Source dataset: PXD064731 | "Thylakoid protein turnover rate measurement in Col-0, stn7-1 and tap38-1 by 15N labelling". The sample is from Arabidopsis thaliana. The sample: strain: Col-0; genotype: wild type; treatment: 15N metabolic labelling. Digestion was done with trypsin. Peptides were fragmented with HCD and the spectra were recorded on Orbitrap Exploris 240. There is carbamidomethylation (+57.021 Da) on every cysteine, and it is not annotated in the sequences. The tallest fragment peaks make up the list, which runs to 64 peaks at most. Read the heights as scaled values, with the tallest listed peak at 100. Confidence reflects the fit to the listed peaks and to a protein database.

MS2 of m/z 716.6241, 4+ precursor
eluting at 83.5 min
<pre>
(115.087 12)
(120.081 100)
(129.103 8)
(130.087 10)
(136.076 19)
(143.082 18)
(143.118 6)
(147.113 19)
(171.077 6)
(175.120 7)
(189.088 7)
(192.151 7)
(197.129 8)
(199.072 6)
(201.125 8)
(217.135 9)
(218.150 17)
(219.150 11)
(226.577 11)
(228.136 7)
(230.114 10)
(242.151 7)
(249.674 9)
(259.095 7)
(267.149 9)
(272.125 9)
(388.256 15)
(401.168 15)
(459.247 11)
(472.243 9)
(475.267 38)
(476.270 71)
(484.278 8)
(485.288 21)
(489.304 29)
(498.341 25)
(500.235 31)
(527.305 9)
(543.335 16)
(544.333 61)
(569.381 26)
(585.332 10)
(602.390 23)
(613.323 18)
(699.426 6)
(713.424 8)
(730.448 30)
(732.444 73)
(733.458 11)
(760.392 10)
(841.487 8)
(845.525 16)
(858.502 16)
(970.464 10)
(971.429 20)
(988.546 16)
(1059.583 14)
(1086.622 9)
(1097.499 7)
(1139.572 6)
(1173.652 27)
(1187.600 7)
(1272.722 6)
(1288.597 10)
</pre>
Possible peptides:
* AAEEVIFGESEVTTGAVSDLQQITGLAK, 0.99
Mods: none | Molecular formula: C124H203N31O46 | Monoisotopic mass: 2862.4498 Da | Intensity explained: 44% | Cleavages seen: 16 of 27 | Measured neutral mass: 2862.467 Da | Order not fixed by the main ion series: G8-A16, D19-L20, G25-L26
Identified fragments: 147.113 [y1], 218.150 [y2], 388.256 [y4], 489.304 [y5], 602.390 [y6], 730.448 [y7], 858.502 [y8], 1086.622 [y10], 1173.652 [y11], 1272.722 [y12], 143.082 [b2], 272.125 [b3], 401.168 [b4], 500.235 [b5], 613.323 [b6], 760.392 [b7], 129.103 [y1-H2O], 130.087 [y1-NH3], 201.125 [y2-NH3], 713.424 [y7-NH3], 841.487 [y8-NH3], 115.087 [a2], 472.243 [a5], 228.136 [internal GAV], 230.114 [internal TGA], 242.151 [internal LQ], 259.095 [internal EE], 120.081 [Imm-F]
Probable co-eluting peptide: VPIICTGNDFSTLYAPLIR, 3+, precursor 717.39. Ions: 175.120 [y1], 197.129 [b2], 498.341 [y4], 569.381 [y5], 732.444 [y6], 845.525 [y7], 970.464 [b9]